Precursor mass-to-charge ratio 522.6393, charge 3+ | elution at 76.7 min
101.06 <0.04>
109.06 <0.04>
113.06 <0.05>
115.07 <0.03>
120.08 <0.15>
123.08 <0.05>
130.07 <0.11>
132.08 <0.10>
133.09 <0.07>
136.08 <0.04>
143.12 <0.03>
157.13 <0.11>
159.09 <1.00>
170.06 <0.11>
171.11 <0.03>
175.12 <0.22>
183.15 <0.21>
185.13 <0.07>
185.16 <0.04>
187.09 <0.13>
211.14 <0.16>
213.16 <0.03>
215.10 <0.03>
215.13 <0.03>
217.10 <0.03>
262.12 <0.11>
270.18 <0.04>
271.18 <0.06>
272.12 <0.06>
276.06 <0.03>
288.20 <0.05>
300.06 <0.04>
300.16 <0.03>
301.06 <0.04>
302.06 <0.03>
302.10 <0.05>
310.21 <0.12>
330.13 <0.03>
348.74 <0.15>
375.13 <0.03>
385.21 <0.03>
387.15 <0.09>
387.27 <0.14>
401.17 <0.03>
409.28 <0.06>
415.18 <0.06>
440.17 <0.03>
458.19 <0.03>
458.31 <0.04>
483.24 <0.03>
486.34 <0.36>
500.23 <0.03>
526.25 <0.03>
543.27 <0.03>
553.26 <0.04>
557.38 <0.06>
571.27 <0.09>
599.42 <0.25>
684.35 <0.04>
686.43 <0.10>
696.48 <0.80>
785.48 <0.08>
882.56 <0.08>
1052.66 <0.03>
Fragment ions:
mz,ion
175.12,y1 +R
288.20,y2 +I
387.27,y3 +V
486.34,y4 +V
599.42,y5 +L
696.48,y6 +P
348.74,y6++
882.56,y7 +W
1052.66,y9 +GI
185.13,b2 +LA
300.16,b3 +D
415.18,b4 +D
571.27,b6 +VG
684.35,b7 +I
271.18,y2-NH3
553.26,b6-H2O
157.13,a2
143.12,int GI-CO
171.11,int GI
183.15,int PL-CO
185.16,int LV-CO
211.14,int PL
213.16,int LV
215.10,int DV
270.18,int VGI
272.12,int DVG
302.10,int ADD
310.21,int PLV
330.13,int DDV
385.21,int DVGI
387.15,int DDVG
401.17,int ADDV
409.28,int PLVV
159.09,imm(W)
Peptide call: LADDVGIWPLVVIR, probability 0.99
Modified residues: none | Theoretical neutral mass: 1564.8977 Da | Matched intensity: 73% | Bonds covered: 12 of 13 | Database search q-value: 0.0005 | Precursor neutral mass: 1564.896 Da

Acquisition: Proteins were digested with trypsin. Note that the data were acquired on Q Exactive HF with HCD fragmentation.